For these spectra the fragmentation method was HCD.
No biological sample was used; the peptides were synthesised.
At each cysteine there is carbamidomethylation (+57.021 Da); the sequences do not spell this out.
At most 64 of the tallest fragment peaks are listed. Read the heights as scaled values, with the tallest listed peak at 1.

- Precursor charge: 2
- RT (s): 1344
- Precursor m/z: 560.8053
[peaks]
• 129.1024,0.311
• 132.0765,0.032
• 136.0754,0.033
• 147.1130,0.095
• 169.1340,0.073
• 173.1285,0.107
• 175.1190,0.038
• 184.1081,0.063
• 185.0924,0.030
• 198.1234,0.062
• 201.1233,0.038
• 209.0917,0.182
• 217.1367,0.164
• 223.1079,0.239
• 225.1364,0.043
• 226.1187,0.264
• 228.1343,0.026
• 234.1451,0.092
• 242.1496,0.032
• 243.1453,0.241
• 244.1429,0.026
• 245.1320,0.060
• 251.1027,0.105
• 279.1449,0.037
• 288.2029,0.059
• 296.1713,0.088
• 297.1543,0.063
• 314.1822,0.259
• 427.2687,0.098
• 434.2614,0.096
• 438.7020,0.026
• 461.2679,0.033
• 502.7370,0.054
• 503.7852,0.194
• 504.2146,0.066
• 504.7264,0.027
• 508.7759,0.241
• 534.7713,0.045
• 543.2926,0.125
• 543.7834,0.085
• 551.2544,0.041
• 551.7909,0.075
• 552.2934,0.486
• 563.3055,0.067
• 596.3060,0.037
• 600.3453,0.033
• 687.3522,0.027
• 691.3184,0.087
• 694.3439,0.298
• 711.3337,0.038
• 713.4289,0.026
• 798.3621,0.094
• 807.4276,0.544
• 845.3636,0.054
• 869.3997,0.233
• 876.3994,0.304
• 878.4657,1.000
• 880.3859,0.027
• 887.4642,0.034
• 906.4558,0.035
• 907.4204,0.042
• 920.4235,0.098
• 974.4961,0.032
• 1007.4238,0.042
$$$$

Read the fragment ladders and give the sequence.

The precursor at m/z 560.8053 with charge 2+ has a neutral mass of 1119.596 Da.

Starting from water plus a proton (19.018), the y series reads from the C-terminus:
y1 147.1130: +128.0952 = K
y2 234.1451: +87.0321 = S
y4 434.2614: +200.1163 = maybe L/I + S, or T + V; order not shown
y5 563.3055: +129.0441 = E
y6 694.3439: +131.0384 = M
y7 807.4276: +113.0837 = L/I
y8 878.4657: +71.0381 = A
What is left from the last y ion to MH+: 242.14 = maybe E + L/I, or K + N; order not shown

b series read N-terminus first; origin at a proton (1.007):
b2 243.1453: +242.1380 = maybe E + L/I, or K + N; order not shown
b3 314.1822: +71.0369 = A
b4 427.2687: +113.0865 = L/I
b6 687.3522: +260.0835 = maybe E + M; order not shown
b8 887.4642: +200.1120 = maybe L/I + S, or T + V; order not shown
b9 974.4961: +87.0319 = S
From the end of the b ladder to the whole peptide (MH+, less water): 128.10 = K

The steps fix <242.1380>ALME<200.1120>SK, where a mass stands for residues that they leave open. L is written for L/I.

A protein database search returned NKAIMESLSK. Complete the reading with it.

242.1380: NK, 242.138 by calculation
200.1120: SL, 200.116 by calculation
Total: 1119.596 Da calculated, 1119.596 Da from the precursor.

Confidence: 99%
Peak assignments: y1-H2O = 129.10, y1 = 147.11, SL-CO internal = 173.13, SL internal = 201.12, IM-CO internal = 217.14, b2-H2O = 225.14, b2-NH3 = 226.12, y2 = 234.15, b2 = 243.15, IM internal = 245.13, b3-H2O = 296.17, b3-NH3 = 297.15, b3 = 314.18, b4 = 427.27, y4 = 434.26, y9 2+ = 503.79, precursor-NH3 2+ = 552.29, y5 = 563.31, b6 = 687.35, y6 = 694.34, y7 = 807.43, y8 = 878.47, b8 = 887.46, b9 = 974.50